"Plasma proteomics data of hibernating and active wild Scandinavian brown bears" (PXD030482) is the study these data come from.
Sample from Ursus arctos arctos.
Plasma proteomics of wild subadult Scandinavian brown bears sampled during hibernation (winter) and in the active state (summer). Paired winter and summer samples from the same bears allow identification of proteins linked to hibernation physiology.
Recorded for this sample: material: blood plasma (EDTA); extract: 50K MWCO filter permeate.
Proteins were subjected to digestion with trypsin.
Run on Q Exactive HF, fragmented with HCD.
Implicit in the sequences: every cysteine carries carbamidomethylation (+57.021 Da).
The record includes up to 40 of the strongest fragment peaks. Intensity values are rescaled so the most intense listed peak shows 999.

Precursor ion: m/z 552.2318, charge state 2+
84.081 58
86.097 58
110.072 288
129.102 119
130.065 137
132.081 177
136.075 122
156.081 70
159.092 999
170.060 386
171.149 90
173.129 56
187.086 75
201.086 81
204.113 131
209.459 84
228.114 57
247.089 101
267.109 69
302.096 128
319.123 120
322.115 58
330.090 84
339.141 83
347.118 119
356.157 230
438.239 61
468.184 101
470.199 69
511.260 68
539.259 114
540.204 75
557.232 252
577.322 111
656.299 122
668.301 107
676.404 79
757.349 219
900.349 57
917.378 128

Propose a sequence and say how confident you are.
WCTVSNHEA
Chance of being right: 0.99

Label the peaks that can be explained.
W immonium 159.092, H immonium 110.072, y5 557.232, y3 356.157, y7 757.349, y8 917.378, y6 656.299, a2 319.123, b2 347.118, internal SNHE 468.184, internal SNH 339.141, y2-H2O 201.086, y5-NH3 540.204, internal HE 267.109, y4 470.199, y8-NH3 900.349